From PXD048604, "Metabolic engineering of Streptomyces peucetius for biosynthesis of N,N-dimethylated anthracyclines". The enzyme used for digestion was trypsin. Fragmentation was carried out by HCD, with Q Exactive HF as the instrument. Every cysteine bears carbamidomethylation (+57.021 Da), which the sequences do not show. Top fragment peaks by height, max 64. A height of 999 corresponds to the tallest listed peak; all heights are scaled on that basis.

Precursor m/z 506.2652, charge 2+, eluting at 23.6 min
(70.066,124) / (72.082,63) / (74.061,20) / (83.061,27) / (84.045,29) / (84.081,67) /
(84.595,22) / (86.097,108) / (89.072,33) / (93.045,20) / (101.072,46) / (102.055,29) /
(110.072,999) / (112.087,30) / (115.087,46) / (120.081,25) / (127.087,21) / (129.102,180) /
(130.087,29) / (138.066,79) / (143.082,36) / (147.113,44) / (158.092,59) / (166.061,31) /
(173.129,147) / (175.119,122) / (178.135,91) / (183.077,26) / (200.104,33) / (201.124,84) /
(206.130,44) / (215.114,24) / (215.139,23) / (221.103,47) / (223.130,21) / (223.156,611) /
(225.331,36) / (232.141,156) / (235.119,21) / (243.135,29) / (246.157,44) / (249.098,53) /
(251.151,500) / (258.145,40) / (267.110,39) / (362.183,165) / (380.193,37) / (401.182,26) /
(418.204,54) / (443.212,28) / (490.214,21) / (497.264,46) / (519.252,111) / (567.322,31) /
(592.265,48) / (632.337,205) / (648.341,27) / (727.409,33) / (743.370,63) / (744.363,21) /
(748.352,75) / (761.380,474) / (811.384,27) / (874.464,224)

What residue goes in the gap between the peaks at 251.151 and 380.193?
The gap amounts to 129.042; the matching residue is glutamate (E) at residue mass 129.043.

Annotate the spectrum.
74.06 imm(T); 84.05 imm(E-H2O); 86.10 imm(L/I); 102.06 imm(E); 110.07 imm(H); 112.09 imm(R-NH3); 158.09 y(1)-NH3; 175.12 y(1); 215.11 y(2)-NH3; 215.14 int(LT); 223.16 a(2); 232.14 y(2); 243.14 int(LE); 251.15 b(2); 362.18 b(3)-H2O; 380.19 b(3); 401.18 y(4)-NH3; 418.20 y(4); 497.26 p-H2O²⁺; 519.25 y(5); 632.34 y(6); 743.37 y(7)-H2O; 761.38 y(7); 874.46 y(8)

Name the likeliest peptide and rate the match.
1. HLELTGEGR: confident